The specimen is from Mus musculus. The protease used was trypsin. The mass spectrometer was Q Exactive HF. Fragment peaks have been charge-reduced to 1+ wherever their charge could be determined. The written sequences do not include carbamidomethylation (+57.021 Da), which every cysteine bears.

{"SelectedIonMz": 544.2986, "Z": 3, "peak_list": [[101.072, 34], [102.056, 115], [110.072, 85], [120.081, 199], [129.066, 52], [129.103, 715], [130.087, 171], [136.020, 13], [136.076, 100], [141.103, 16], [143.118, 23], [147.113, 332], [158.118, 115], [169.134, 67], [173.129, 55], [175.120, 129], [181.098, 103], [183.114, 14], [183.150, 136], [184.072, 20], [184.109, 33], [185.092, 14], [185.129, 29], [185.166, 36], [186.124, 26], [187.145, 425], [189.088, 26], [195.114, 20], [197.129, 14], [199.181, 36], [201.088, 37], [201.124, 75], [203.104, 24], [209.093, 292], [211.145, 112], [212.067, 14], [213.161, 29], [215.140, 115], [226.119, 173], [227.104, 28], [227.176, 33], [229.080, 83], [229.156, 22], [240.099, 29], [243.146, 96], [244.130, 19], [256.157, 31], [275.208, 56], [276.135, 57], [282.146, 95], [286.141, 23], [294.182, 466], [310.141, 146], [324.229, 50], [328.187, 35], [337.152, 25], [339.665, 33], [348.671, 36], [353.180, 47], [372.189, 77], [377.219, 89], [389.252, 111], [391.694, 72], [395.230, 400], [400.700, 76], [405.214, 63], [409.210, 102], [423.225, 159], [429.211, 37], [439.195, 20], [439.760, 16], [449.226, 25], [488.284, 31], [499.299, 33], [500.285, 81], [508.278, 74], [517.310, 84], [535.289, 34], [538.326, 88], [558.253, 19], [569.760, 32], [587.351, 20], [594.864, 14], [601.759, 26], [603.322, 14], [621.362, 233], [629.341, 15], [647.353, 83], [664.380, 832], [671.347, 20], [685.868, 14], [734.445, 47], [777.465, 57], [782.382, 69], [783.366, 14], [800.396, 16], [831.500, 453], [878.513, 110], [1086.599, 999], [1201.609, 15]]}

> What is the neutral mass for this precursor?
The calculation (m/z − 1.00728) × 3 returns 1629.874 Da.

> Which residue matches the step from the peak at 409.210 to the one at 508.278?
That is a gap of 99.068, so it matches valine (V) (residue mass 99.068).

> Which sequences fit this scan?
NKEGNKEPILVDFK
ID confidence: 99%

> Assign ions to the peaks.
y(1)-H2O+ at 129.103, y(2)+ at 294.182, y(7)+ at 831.500, y(1)+ at 147.113, y(5)+ at 621.362, Imm-F at 120.081, b(2)-NH3+ at 226.119, y(1)-NH3+ at 130.087, Imm-E at 102.056, y(3)+ at 409.210, b(2)+ at 243.146, PILVD internal at 538.326, b(3)+ at 372.189, b(7)++ at 400.700, y(4)+ at 508.278, b(7)-H2O++ at 391.694, b(7)-H2O+ at 782.382, PIL internal at 324.229, y(6)+ at 734.445, b(4)+ at 429.211, LVD internal at 328.187, b(8)++ at 449.226, b(6)+ at 671.347, b(7)+ at 800.396, b(7)-NH3+ at 783.366, y(12)-H2O++ at 685.868

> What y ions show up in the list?
y1, y2, y3, y4, y5, y6 and y7.

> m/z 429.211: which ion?
The signal at m/z 429.211 is annotated b(4)+: the first 4 residues (NKEG), charge 1+.